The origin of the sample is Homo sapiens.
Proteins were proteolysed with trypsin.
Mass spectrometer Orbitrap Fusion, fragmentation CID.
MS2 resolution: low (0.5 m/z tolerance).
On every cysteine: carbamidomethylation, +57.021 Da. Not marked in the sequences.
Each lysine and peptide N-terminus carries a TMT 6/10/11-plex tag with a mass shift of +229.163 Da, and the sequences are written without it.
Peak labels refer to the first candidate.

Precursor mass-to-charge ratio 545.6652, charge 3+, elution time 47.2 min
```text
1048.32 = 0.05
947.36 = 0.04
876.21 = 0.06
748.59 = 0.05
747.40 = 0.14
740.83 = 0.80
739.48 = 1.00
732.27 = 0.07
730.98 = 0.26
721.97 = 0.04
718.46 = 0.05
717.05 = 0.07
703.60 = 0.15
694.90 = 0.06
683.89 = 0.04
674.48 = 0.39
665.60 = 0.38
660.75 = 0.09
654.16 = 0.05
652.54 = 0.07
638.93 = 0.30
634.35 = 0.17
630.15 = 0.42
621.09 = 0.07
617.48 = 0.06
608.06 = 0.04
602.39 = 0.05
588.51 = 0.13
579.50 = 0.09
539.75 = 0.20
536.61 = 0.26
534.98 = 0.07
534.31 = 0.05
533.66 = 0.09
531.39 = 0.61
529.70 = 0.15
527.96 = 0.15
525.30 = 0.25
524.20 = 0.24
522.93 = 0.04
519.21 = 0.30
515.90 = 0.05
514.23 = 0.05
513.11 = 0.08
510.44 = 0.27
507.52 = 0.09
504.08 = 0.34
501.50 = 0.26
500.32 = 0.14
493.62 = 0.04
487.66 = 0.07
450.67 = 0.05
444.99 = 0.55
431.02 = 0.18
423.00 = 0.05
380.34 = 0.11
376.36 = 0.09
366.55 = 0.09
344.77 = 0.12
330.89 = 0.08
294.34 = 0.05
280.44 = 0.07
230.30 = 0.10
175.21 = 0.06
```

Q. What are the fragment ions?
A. 175.21 y1+, 634.35 y6+, 747.40 y7+, 947.36 y9+, 294.34 b1++, 344.77 b2++, 380.34 b3++, 444.99 b4++, 501.50 b5++, 588.51 b7++, 638.93 b8++, 674.48 b9++, 730.98 b10++, 579.50 b7-H2O++, 630.15 b8-H2O++, 665.60 b9-H2O++, 539.75 p-H2O+++, 748.59 y7+ M+1

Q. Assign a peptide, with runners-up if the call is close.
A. {"KTAEISSTALR": "firm, 99%"}

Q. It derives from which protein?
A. Inositol hexakisphosphate and diphosphoinositol-pentakisphosphate kinase 2 (PPIP5K2, O43314), residues 1160 to 1170.

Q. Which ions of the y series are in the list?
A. y1, y6, y7 and y9.

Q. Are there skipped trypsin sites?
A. Yes: after K1 (1 in all).

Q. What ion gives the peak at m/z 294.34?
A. The ion b1++ gives the peak at m/z 294.34; it corresponds to the first residue (K), charge 2+.